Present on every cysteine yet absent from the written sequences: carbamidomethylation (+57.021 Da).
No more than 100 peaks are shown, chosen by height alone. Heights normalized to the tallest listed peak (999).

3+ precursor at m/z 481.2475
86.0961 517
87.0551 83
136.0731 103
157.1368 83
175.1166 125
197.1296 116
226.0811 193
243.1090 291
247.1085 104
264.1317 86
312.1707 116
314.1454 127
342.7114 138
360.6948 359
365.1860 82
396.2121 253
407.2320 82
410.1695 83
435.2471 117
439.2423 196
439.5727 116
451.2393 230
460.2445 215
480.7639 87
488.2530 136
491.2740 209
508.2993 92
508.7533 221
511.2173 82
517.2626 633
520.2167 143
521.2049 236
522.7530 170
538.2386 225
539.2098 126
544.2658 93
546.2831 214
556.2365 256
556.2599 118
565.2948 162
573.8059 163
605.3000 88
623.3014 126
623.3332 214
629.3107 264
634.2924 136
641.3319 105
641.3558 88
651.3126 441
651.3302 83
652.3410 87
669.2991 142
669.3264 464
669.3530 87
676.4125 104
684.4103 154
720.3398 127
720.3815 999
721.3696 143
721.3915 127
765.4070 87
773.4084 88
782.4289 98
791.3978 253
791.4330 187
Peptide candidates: {"TPNIDQLAEEGVR": "95%"}
Modifications: none; Error: -0.1 ppm; Intensity explained: 23%; Bonds covered: 6 of 12; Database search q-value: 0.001; Measured neutral mass: 1440.721 Da
Labelled peaks:
m/z 175.1166: y1
m/z 460.2445: y4
m/z 773.4084: y7
m/z 451.2393: y8++
m/z 508.7533: y9++
m/z 565.2948: y10++
m/z 669.3264: b6
m/z 651.3126: b6-H2O
m/z 721.3696: p++
m/z 86.0961: imm L/I
m/z 87.0551: imm N

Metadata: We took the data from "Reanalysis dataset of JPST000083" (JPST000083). Sample organism: Homo sapiens. Sample conditions: strain: 414C2 induced pluripotent stem cell line; material: cells. The digestion used trypsin. Spectrometer: TripleTOF 5600.